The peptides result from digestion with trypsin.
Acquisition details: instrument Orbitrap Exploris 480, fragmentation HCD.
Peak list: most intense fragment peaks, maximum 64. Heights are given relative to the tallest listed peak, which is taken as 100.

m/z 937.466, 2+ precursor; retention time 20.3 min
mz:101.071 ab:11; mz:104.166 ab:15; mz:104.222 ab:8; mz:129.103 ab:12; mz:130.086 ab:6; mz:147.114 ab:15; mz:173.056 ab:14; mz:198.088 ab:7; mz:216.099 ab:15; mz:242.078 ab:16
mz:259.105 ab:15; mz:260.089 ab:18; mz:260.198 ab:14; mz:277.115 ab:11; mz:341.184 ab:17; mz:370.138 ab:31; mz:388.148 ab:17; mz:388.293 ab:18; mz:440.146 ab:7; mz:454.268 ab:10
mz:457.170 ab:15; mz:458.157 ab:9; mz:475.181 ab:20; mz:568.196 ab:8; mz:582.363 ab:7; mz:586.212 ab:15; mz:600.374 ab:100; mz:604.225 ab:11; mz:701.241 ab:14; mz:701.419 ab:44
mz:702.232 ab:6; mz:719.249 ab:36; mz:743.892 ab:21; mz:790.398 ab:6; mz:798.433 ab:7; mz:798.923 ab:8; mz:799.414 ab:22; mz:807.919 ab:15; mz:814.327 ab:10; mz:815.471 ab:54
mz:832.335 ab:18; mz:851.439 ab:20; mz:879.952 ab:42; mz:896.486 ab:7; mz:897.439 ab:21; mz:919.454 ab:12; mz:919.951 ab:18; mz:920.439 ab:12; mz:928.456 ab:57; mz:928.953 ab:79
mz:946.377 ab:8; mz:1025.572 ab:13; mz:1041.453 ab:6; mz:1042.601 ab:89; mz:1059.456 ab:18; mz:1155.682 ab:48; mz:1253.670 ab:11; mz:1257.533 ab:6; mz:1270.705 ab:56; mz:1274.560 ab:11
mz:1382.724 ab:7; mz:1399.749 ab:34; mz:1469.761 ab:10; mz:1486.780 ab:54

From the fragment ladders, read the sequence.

The precursor appears at m/z 937.466 with charge 2+; its neutral mass is 1872.917 Da.

y ladder, starting at 19.018 for water plus a proton, read from the C-terminus:
y1 147.114: +128.096 = K
y2 260.198: +113.084 = L/I
y3 388.293: +128.095 = K
y5 600.374: +212.081 = maybe D + P; order not shown
y6 701.419: +101.045 = T
y7 815.471: +114.052 = N
y9 1042.601: +227.130 = maybe A + R, or L/I + N, or Q + V; order not shown
y10 1155.682: +113.081 = L/I
y11 1270.705: +115.023 = D
y12 1399.749: +129.044 = E
y13 1486.780: +87.031 = S
Mass difference, last y ion to MH+: 387.14 = an open gap

Here is the b series, read from the N-terminus and starting from a proton (1.007):
b2 173.056: +172.049 = maybe D + G; order not shown
b3 260.089: +87.033 = S
b4 388.148: +128.059 = Q
b5 475.181: +87.033 = S
b6 604.225: +129.044 = E
b7 719.249: +115.024 = D
b8 832.335: +113.086 = L/I
b9 946.377: +114.042 = N
b10 1059.456: +113.079 = L/I
b12 1274.560: +215.104 = maybe N + T, or Q + S; order not shown

These steps get as far as [172.049 Da]SQSEDLNLNT[212.081 Da]KLK, leaving the gaps open. I and L are not distinguished.

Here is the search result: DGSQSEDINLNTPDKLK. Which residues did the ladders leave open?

Gap 172.049 -> DG (172.048)
Gap 212.081 -> PD (212.080)
The peptide's calculated mass is 1872.907 Da.

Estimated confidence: confident, 99%
Peak annotations: 101.071 imm(Q), 129.103 y(1)-H2O+, 130.086 y(1)-NH3+, 147.114 y(1)+, 173.056 b(2)+, 198.088 internal SQ-H2O, 216.099 internal SQ, 242.078 b(3)-H2O+, 260.089 b(3)+, 260.198 y(2)+, 341.184 internal PDK, 370.138 b(4)-H2O+, 388.148 b(4)+, 388.293 y(3)+, 454.268 internal PDKL, 457.170 b(5)-H2O+, 458.157 b(5)-NH3+, 475.181 b(5)+, 582.363 y(5)-H2O+, 586.212 b(6)-H2O+, 600.374 y(5)+, 604.225 b(6)+, 701.241 b(7)-H2O+, 701.419 y(6)+, 702.232 b(7)-NH3+, 719.249 b(7)+, 743.892 y(13)++, 798.433 y(7)-NH3+, 798.923 y(14)-H2O++, 799.414 y(14)-NH3++, 807.919 y(14)++, 814.327 b(8)-H2O+, 815.471 y(7)+, 832.335 b(8)+, 851.439 y(15)++, 879.952 y(16)++, 928.456 precursor-H2O++, 928.953 precursor-NH3++, 946.377 b(9)+, 1025.572 y(9)-NH3+, 1041.453 b(10)-H2O+, 1042.601 y(9)+, 1059.456 b(10)+, 1155.682 y(10)+, 1253.670 y(11)-NH3+, 1257.533 b(12)-NH3+, 1270.705 y(11)+, 1274.560 b(12)+, 1382.724 y(12)-NH3+, 1399.749 y(12)+, 1469.761 y(13)-NH3+, 1486.780 y(13)+